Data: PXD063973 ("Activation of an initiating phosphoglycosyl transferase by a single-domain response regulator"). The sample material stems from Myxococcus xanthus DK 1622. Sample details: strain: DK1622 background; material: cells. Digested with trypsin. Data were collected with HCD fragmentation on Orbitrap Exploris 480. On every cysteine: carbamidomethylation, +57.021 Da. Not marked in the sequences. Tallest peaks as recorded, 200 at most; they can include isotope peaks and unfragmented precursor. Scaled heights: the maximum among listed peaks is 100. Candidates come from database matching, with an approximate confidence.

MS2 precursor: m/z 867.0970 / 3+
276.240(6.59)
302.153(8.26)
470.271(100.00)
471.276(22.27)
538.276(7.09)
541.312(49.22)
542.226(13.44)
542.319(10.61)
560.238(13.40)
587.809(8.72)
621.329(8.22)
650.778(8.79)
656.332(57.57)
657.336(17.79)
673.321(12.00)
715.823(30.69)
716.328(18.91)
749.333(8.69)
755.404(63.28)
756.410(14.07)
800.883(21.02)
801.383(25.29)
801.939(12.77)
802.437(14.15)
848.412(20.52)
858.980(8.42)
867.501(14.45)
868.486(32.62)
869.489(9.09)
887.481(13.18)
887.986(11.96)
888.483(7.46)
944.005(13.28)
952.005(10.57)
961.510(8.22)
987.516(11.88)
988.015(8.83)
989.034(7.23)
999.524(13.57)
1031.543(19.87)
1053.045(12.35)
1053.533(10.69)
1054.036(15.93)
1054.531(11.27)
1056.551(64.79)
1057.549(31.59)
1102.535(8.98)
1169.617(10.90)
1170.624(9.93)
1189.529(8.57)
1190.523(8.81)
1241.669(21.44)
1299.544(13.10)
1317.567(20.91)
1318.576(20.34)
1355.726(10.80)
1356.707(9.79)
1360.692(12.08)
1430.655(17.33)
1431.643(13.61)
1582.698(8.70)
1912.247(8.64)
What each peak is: 470.27 = y4; 541.31 = y5 +A; 656.33 = y6 +D; 755.40 = y7 +V; 999.52 = y9 +ML; 1056.55 = y10 +G; 1169.62 = y11 +L; 560.24 = b5; 673.32 = b6 +L; 801.38 = b7 +Q; 1317.57 = b12; 1430.66 = b13 +L; 542.23 = b5-18; 1299.54 = b12-18; 302.15 = int. GML; 471.28 = y4 isotope; 542.32 = y5 isotope; 657.34 = y6 isotope; 756.41 = y7 isotope; 1057.55 = y10 isotope; 1170.62 = y11 isotope; 1318.58 = b12 isotope
Candidate: EGMLELQDEGSQLLGMLVDAPPTR 90%
Formula: C110H183N29O39S2; Bonds covered: 11 of 23; From protein: Methyltransferase, RsmB/NOP family (MXAN_2578, Q1D976); Protein positions: 252-275; Observed mass: 2598.269 Da; Residues the ladder does not order: E1-E5, D8-Q12, M16-L17, P21-R24